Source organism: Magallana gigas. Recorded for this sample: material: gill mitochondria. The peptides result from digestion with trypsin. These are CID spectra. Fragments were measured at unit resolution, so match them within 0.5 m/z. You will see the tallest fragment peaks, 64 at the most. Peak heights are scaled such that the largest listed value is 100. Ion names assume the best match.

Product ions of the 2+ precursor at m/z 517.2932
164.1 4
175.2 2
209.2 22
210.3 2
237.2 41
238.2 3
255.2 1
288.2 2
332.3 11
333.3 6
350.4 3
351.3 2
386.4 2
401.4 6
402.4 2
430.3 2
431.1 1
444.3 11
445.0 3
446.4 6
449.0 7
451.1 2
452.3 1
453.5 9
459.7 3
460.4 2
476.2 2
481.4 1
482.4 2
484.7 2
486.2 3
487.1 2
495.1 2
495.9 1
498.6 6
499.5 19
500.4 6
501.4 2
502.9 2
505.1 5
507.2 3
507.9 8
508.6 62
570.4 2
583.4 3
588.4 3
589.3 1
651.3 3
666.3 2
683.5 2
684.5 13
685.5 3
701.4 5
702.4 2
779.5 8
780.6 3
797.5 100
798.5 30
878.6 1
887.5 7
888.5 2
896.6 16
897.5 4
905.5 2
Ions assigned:
446.4 y4
583.4 y5
684.5 y6
797.5 y7
896.6 y8
449.0 y8 2+
237.2 b2
350.4 b3
588.4 b5
701.4 b6
887.5 b8
444.3 b8 2+
779.5 y7-H2O
332.3 b3-H2O
209.2 a2
508.6 precursor-H2O 2+
589.3 b5 isotope
685.5 y6 isotope
702.4 b6 isotope
780.6 y7-H2O isotope
798.5 y7 isotope
888.5 b8 isotope
897.5 y8 isotope
Ranking:
1. HVLTHLGEK: high
Modifications: none; Formula: C46H76N14O13; Theoretical neutral mass: 1032.5716 Da; Mass error: +0.2 ppm; Matched intensity: 73%; Bonds covered: 7 of 8; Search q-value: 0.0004; Residues whose order the peaks leave open: G7-E8